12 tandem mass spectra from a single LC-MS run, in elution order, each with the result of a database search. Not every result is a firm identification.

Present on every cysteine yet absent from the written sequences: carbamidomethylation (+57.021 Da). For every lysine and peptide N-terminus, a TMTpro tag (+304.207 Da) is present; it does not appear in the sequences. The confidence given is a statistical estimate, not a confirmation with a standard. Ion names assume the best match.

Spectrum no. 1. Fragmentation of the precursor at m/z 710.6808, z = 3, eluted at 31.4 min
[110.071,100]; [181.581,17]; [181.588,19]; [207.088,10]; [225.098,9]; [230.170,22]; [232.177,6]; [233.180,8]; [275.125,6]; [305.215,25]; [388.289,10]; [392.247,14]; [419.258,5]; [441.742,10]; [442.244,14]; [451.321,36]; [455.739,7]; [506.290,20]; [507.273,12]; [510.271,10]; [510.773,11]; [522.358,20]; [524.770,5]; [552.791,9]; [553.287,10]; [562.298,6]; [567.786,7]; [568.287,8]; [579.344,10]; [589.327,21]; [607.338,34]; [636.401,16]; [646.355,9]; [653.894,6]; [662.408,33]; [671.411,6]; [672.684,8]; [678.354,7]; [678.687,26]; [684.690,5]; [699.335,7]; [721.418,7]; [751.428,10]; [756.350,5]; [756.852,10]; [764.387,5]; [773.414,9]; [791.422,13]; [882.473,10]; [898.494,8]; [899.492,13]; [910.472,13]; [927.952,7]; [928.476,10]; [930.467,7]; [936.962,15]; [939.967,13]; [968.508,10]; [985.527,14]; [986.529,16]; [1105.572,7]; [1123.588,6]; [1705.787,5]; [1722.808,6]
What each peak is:
  110.071 immonium H
  207.088 internal SH-H2O
  225.098 internal SH
  275.125 internal HH
  305.215 cleaved tag
  392.247 b1
  451.321 y1
  455.739 b6-H2O 2+
  506.290 b2
  522.358 y2
  552.791 y7-H3PO4 2+
  567.786 b8-H3PO4 2+
  568.287 b8-H3PO4 2+ 13C
  579.344 a3
  589.327 b3-H2O
  607.338 b3
  636.401 y3
  751.428 y4
  773.414 b5-H2O
  791.422 b5
  898.494 y5
  910.472 b6-H2O
  928.476 b6
Suggested sequence: SNTPSHHS[Phospho]FDNAK (weak, 50%); or SNTPS[Phospho]HHSFDNAK (weak, 45%)
The doubt is over which residue is modified.
Precursor neutral mass: 2129.021 Da

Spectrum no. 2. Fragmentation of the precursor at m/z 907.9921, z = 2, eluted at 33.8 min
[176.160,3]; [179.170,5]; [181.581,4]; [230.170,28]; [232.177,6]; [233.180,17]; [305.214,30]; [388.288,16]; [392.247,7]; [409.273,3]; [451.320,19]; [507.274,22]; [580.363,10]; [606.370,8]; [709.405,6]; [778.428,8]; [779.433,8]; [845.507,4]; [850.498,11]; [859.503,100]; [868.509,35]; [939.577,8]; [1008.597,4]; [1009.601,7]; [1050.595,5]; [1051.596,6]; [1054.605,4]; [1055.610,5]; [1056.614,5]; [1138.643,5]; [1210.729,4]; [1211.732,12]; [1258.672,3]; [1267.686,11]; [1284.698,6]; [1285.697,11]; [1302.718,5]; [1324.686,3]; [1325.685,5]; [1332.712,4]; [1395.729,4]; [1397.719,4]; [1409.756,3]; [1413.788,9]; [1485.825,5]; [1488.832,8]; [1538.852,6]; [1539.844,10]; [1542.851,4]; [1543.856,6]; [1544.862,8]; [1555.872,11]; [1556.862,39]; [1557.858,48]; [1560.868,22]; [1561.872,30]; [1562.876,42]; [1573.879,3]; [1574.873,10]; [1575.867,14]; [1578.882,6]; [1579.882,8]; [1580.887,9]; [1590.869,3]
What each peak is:
  305.214 cleaved tag
  392.247 b1
  451.320 y1
  507.274 b2
  580.363 y2
  709.405 y3
  778.428 y4-H3PO4
  939.577 b3
  1008.597 b4-H3PO4
  1210.729 y5-H3PO4
Suggested sequence: SDKS[Phospho]EEK (strong, 90%)
Formula: C56[13C]21H131N12[15N]6O28P | Precursor neutral mass: 1813.970 Da | Residues whose order the peaks leave open: none

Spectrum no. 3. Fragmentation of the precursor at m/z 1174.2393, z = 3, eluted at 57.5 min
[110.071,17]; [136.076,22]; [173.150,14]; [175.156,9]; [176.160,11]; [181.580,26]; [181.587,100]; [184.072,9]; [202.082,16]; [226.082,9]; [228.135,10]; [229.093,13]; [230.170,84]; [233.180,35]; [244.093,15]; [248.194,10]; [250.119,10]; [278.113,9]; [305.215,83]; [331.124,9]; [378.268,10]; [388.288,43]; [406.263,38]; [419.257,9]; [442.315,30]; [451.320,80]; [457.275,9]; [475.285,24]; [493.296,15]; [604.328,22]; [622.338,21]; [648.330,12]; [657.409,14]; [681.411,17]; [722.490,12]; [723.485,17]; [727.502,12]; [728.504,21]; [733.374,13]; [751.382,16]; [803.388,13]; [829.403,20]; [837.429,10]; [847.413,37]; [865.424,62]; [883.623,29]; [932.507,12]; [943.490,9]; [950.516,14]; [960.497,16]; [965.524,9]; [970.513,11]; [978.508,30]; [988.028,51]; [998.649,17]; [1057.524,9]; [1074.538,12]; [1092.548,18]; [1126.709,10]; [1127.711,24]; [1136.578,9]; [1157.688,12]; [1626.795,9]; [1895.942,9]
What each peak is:
  136.076 immonium Y
  305.215 cleaved tag
  331.124 internal SNE
  378.268 a1
  406.263 b1
  442.315 y2 2+
  451.320 y1
  475.285 b2-H2O
  493.296 b2
  604.328 b3-H2O
  622.338 b3
  733.374 b4-H2O
  751.382 b4
  837.429 a5
  847.413 b5-H2O
  865.424 b5
  883.623 y2
  950.516 a6
  960.497 b6-H2O
  978.508 b6
  998.649 y3
  1074.538 b7-H2O
  1092.548 b7
  1126.709 y4
Suggested sequence: TSEENINYNS[Phospho]NNSNENSVQDKK (very weak, 35%); or TSEENINYNSNNSNENS[Phospho]VQDKK (very weak, 30%); or TSEENINYNSNNS[Phospho]NENSVQDKK (very weak, 30%)
The doubt is over which residue is modified.
Precursor neutral mass: 3519.696 Da

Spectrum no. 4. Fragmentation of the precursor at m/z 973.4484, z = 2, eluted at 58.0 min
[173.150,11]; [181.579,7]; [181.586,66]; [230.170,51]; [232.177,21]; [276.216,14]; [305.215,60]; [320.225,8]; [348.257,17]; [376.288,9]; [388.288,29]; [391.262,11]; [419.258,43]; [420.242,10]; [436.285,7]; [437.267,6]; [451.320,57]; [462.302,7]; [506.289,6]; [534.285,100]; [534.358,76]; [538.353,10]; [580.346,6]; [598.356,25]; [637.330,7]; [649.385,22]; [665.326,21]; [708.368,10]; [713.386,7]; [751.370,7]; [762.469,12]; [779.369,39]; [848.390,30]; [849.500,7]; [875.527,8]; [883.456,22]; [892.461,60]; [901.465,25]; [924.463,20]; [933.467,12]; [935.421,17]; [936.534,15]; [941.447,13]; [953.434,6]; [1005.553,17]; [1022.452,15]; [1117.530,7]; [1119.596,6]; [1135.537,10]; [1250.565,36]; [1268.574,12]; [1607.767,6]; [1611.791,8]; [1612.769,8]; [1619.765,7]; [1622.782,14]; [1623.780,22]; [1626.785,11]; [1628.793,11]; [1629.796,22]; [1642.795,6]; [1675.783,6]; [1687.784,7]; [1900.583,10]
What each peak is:
  305.215 cleaved tag
  391.262 a1
  419.258 b1
  451.320 y1
  506.289 a2
  534.285 b2
  534.358 y2-CH4SO
  580.346 y2-H2O
  598.356 y2
  637.330 a3
  649.385 y3-CH4SO
  665.326 b3
  713.386 y3
  751.370 a4
  762.469 y4-CH4SO
  779.369 b4
  848.390 b5-H2O
  924.463 precursor-H3PO4 2+
  935.421 b6-H2O
  941.447 precursor-CH4SO 2+
  953.434 b6
  1022.452 b7-H3PO4
  1135.537 b8-H3PO4
  1250.565 b9-H3PO4
Suggested sequence: NDMNSSS[Phospho]LDM[Oxidation]K (moderate, 70%); or NDMNS[Phospho]SSLDM[Oxidation]K (very weak, 15%); or NDMNSS[Phospho]SLDM[Oxidation]K (very weak, 10%)
The doubt is over which residue is modified.
Precursor neutral mass: 1944.882 Da

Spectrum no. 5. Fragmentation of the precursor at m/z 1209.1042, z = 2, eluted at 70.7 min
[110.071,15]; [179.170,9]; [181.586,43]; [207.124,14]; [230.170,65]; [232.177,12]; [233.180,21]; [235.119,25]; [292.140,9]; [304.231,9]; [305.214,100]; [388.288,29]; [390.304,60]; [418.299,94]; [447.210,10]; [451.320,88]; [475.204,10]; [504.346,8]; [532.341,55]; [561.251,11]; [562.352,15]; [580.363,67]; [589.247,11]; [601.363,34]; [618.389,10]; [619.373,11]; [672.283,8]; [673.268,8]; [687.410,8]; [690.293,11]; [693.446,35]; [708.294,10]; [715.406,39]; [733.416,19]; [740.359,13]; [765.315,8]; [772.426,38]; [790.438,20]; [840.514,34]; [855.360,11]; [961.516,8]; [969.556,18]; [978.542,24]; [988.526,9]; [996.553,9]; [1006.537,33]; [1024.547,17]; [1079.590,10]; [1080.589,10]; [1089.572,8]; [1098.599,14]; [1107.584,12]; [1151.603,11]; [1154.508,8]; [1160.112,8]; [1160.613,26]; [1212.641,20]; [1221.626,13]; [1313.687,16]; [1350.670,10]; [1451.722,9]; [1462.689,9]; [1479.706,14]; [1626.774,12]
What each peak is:
  110.071 immonium H
  207.124 internal PH-CO
  235.119 internal PH
  292.140 internal GPH
  305.214 cleaved tag
  390.304 a1
  418.299 b1
  451.320 y1
  504.346 a2
  532.341 b2
  562.352 y2-H2O
  580.363 y2
  601.363 b3-H2O
  619.373 b3
  693.446 y3
  715.406 b4-H2O
  733.416 b4
  740.359 b11-H3PO4 2+
  772.426 b5-H2O
  790.438 b5
  840.514 y4
  969.556 y5
  996.553 a7
  1006.537 b7-H2O
  1024.547 b7
  1080.589 y6-H2O
  1098.599 y6
  1107.584 b8-H3PO4
  1160.112 precursor-H3PO4 2+
  1212.641 y7
  1221.626 b9-H3PO4
  1350.670 b10-H3PO4
  1479.706 b11-H3PO4
  1626.774 b12-H3PO4
Suggested sequence: INSNGPHT[Phospho]NEEFIEK (very strong, 98%)
Formula: C90[13C]14H164N23[15N]4O36P | Precursor neutral mass: 2416.194 Da | Residues whose order the peaks leave open: P6-H7

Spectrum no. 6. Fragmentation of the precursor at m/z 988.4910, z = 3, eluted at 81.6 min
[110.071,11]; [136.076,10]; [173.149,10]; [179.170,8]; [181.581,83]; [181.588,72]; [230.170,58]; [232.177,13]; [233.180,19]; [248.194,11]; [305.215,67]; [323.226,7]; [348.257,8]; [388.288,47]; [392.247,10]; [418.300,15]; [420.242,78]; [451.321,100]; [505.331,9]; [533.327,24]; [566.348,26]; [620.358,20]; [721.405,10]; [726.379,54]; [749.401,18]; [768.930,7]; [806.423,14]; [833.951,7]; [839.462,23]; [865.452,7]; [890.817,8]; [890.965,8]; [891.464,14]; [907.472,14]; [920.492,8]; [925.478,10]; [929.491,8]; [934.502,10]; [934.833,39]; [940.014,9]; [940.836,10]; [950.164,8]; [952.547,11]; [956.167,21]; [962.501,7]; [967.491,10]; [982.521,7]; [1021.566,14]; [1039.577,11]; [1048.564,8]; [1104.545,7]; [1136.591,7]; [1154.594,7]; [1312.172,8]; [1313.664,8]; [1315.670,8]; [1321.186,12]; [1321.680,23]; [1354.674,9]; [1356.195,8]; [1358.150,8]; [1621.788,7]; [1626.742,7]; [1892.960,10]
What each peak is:
  305.215 cleaved tag
  392.247 a1
  420.242 b1
  451.321 y1
  505.331 a2
  533.327 b2
  566.348 y2
  620.358 b3
  721.405 a4
  726.379 y3
  749.401 b4
  806.423 b5
  839.462 y4
  865.452 b10 2+
  907.472 b6
  952.547 y5
  1021.566 y6-H3PO4
  1104.545 b8-CH4SO
  1136.591 y7-H3PO4
Suggested sequence: DISEGTM[Oxidation]NKEDS[Phospho]LICDK (very strong, 99%)
Formula: C102[13C]21H207N24[15N]6O46PS2 | Precursor neutral mass: 2962.451 Da | Residues whose order the peaks leave open: M7-E10, D11-S12

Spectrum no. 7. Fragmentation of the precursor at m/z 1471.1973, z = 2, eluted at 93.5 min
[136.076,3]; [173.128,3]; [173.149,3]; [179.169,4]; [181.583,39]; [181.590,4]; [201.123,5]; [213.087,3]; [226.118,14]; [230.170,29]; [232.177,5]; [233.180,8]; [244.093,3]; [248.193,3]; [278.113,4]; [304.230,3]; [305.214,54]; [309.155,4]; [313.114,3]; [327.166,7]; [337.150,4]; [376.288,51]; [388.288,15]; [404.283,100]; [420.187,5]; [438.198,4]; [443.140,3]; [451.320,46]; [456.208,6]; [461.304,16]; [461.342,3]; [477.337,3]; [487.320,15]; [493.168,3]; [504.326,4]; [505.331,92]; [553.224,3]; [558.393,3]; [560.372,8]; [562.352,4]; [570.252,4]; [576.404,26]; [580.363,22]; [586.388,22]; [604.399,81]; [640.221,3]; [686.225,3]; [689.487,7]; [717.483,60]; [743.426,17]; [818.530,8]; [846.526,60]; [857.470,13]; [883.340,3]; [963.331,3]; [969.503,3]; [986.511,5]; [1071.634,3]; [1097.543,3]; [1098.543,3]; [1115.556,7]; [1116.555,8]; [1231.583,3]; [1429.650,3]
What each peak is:
  136.076 immonium Y
  173.128 internal TV-CO
  201.123 internal TV
  226.118 internal PQ
  244.093 internal EN
  278.113 internal NY
  305.214 cleaved tag
  376.288 a1
  404.283 b1
  451.320 y1
  477.337 a2
  487.320 b2-H2O
  505.331 b2
  562.352 y2-H2O
  576.404 a3
  580.363 y2
  586.388 b3-H2O
  604.399 b3
  689.487 a4
  717.483 b4
  743.426 y3
  818.530 a5
  846.526 b5
  857.470 y4
  986.511 y5
  1071.634 b7
  1097.543 y6-H2O
  1098.543 y6-H2O 13C
  1115.556 y6
  1116.555 y6 13C
Suggested sequence: VTVLEPQT[Phospho]ENSEDEENYEK (weak, 50%); or VTVLEPQTENS[Phospho]EDEENYEK (weak, 50%)
The doubt is over which residue is modified.
Precursor neutral mass: 2940.380 Da

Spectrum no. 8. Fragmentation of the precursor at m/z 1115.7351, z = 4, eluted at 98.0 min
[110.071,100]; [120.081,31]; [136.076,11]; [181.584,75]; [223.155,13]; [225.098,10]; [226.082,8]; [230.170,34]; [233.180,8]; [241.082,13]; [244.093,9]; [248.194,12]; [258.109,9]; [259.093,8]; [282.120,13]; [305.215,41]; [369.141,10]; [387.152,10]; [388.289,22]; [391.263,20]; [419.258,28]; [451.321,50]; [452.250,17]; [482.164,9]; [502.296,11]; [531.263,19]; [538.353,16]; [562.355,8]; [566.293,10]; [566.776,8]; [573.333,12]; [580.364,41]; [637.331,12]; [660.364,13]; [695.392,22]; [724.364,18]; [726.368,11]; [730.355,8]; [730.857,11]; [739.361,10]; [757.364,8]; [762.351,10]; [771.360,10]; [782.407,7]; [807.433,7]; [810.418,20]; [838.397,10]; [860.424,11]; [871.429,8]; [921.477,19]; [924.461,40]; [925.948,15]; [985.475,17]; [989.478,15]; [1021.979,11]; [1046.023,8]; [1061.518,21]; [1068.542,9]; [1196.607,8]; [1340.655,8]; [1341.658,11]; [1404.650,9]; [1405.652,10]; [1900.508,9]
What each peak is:
  110.071 immonium H
  120.081 immonium F
  136.076 immonium Y
  225.098 internal SH
  241.082 internal EE-H2O
  258.109 internal EQ
  259.093 internal EE
  282.120 internal GSH
  305.215 cleaved tag
  369.141 internal EEQ-H2O
  387.152 internal EEQ
  391.263 a1
  419.258 b1
  451.321 y1
  482.164 internal HNDD
  502.296 b2-CH4SO
  531.263 y6 2+
  562.355 y2-H2O
  566.293 b2
  573.333 b3-CH4SO
  580.364 y2
  637.331 b3
  660.364 b4-CH4SO
  695.392 y3
  724.364 b4
  762.351 b11-H2O 2+
  771.360 b11 2+
  807.433 b5-CH4SO
  810.418 y4
  871.429 b5
  921.477 b6-CH4SO
  924.461 y5
  985.475 b6
  1061.518 y6
  1068.542 b7-CH4SO
  1196.607 b8-CH4SO
  1340.655 b10-CH4SO
  1341.658 b10-CH4SO 13C
  1404.650 b10
  1405.652 b10 13C
Suggested sequence: NM[Oxidation]ASFNFQGSHIEEQILDDNNDNDS[Phospho]YHNDDEK (moderate, 75%); or NM[Oxidation]ASFNFQGS[Phospho]HIEEQILDDNNDNDSYHNDDEK (very weak, 10%)
The doubt is over which residue is modified.
Precursor neutral mass: 4458.911 Da

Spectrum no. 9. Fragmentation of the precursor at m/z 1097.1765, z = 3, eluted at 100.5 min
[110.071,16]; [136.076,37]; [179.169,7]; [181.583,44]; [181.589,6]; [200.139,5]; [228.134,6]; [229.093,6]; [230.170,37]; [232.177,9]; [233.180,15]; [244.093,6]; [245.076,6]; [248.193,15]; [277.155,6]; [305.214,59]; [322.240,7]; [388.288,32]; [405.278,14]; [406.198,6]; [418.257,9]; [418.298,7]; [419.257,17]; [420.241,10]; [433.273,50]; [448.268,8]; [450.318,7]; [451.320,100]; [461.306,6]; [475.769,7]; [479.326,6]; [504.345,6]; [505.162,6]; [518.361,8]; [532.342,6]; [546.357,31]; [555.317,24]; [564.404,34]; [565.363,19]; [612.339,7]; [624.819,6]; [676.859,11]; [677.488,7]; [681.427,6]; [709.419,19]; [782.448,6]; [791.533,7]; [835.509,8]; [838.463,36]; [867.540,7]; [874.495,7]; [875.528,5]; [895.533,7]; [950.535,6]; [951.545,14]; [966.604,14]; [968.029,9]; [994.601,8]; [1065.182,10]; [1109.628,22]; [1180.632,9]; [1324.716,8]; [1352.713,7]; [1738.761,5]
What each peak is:
  136.076 immonium Y
  305.214 cleaved tag
  405.278 a1
  406.198 internal LYE
  418.257 y4 2+
  433.273 b1
  451.320 y1
  475.769 y5 2+
  518.361 a2
  546.357 b2
  565.363 y2
  624.819 y8-H3PO4 2+
  681.427 a3
  709.419 b3
  835.509 y4
  838.463 b4
  950.535 y5
  951.545 b5
Suggested sequence: QLYEINNYIDDEENS[Phospho]DDRNNK (weak, 60%); or QLYEINNY[Phospho]IDDEENSDDRNNK (weak, 40%)
The doubt is over which residue is modified.
Precursor neutral mass: 3288.508 Da

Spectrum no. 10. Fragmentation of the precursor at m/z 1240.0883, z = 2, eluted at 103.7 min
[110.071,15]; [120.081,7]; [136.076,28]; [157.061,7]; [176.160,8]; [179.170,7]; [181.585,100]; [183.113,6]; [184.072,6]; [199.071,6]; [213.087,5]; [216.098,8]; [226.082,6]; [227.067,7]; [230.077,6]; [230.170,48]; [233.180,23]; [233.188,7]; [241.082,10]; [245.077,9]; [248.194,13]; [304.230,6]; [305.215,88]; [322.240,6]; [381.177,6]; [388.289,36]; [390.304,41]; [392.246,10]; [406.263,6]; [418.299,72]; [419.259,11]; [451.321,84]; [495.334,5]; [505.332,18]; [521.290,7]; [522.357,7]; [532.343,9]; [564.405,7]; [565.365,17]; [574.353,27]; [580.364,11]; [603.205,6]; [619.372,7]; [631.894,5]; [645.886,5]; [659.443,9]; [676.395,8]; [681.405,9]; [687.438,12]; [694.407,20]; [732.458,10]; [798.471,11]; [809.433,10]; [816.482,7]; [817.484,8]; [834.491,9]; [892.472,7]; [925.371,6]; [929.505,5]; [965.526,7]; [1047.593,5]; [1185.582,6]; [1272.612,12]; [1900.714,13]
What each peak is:
  136.076 immonium Y
  305.215 cleaved tag
  390.304 a1
  418.299 b1
  451.321 y1
  505.332 b2
  565.365 y2
  574.353 b3-H2O
  676.395 y3-H2O
  687.438 b4-H2O
  694.407 y3
  809.433 y4
  816.482 b5-H2O
  834.491 b5
  892.472 y5-CH4SO
  965.526 b6
Suggested sequence: ISSIEMVS[Phospho]YEM[Oxidation]DENK (moderate, 80%); or ISSIEM[Oxidation]VS[Phospho]YEMDENK (very weak, 10%); or ISS[Phospho]IEMVSYEM[Oxidation]DENK (very weak, 5%)
The doubt is over which residue is modified.
Precursor neutral mass: 2478.162 Da

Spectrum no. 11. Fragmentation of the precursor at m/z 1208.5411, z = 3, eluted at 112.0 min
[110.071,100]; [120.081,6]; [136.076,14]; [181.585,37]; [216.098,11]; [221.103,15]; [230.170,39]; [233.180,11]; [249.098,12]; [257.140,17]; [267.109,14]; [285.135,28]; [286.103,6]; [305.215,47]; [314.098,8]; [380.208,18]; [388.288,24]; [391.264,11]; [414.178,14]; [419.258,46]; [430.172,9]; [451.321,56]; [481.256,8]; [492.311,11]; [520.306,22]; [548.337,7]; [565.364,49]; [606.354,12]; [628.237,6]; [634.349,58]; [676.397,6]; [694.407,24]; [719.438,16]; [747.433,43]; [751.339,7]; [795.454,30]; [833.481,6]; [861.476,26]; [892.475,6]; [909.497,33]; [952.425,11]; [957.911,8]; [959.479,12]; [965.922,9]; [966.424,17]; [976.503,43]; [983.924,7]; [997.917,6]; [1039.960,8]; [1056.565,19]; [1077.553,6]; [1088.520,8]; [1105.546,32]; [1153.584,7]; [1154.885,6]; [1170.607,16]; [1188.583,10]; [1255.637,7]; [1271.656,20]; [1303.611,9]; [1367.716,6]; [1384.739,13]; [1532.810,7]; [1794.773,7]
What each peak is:
  110.071 immonium H
  120.081 immonium F
  136.076 immonium Y
  216.098 internal TN
  249.098 internal EH-H2O
  257.140 internal HF-CO
  267.109 internal EH
  285.135 internal HF
  305.215 cleaved tag
  391.264 a1
  414.178 internal EHF
  419.258 b1
  430.172 internal YEH
  451.321 y1
  492.311 a2
  520.306 b2
  548.337 y2-NH3
  565.364 y2
  606.354 a3
  634.349 b3
  676.397 y3-H2O
  694.407 y3
  719.438 a4
  747.433 b4
  795.454 y4
  833.481 a5
  861.476 b5
  892.475 y5-NH3
  909.497 y5
  959.479 b6-NH3
  976.503 b6
  997.917 b14-H3PO4 2+
  1056.565 y6
  1077.553 a7
  1088.520 b7-NH3
  1105.546 b7
  1153.584 y7-NH3
  1170.607 y7
  1188.583 b8-CH4SO
  1271.656 y8
  1303.611 b9-CH4SO
  1367.716 y9-NH3
  1384.739 y9
Suggested sequence: NTNLNDEM[Oxidation]DS[Phospho]EYEHFLTNFNTENK (strong, 90%); or NTNLNDEM[Oxidation]DSEY[Phospho]EHFLTNFNTENK (very weak, 5%)
The doubt is over which residue is modified.
Formula: C139[13C]14H230N35[15N]4O58PS | Precursor neutral mass: 3622.601 Da | Residues whose order the peaks leave open: M8-F15

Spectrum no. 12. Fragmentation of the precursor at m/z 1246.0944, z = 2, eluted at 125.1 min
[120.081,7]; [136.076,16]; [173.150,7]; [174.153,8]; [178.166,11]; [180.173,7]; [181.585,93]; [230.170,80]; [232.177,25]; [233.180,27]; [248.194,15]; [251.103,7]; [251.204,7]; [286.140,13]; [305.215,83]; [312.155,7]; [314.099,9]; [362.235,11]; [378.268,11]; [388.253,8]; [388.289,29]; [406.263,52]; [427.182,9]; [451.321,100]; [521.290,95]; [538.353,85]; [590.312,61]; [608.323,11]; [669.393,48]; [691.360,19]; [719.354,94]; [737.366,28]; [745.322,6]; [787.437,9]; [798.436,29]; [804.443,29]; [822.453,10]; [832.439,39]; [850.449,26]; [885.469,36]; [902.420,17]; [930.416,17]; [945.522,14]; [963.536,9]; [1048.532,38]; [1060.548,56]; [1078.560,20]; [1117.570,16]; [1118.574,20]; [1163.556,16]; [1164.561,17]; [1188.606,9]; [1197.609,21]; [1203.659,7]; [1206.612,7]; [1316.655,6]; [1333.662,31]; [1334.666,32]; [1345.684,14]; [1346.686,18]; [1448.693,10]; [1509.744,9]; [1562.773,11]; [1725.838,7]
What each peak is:
  136.076 immonium Y
  251.103 internal YS
  286.140 internal LDG
  305.215 cleaved tag
  378.268 a1
  406.263 b1
  451.321 y1
  521.290 b2
  538.353 y2
  590.312 b3-H3PO4
  669.393 y3
  719.354 b4-H3PO4
  798.436 y4
  832.439 b5-H3PO4
  885.469 y5
  902.420 a5
  930.416 b5
  945.522 b6-H3PO4
  1048.532 y6
  1060.548 b7-H3PO4
  1117.570 b8-H3PO4
  1118.574 b8-H3PO4 13C
  1163.556 y7
  1164.561 y7 13C
  1333.662 y9
  1334.666 y9 13C
  1345.684 b10-H3PO4
  1346.686 b10-H3PO4 13C
  1448.693 y10
Suggested sequence: TDS[Phospho]EILDGLDYSEMSK (very strong, 99%)
Formula: C91[13C]14H170N19[15N]4O41PS | Precursor neutral mass: 2490.174 Da | Residues whose order the peaks leave open: S3-I5, G8-L9

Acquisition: This sample is of Plasmodium falciparum 3D7 origin. The sample: strain: 3D7; material: schizonts; treatment: compound 2 for 2 h then washout for 15 min; extract: phosphopeptides (SMOAC TiO2 and Fe-NTA), high pH reversed-phase fraction; tmt mix: PKG-GFP control, pkg T695A and pkg T695E lines (rapamycin treated), 3 biological x 2 technical replicates; fraction: 4. Protease used: trypsin. The instrument was Orbitrap Eclipse, and the fragmentation method was HCD.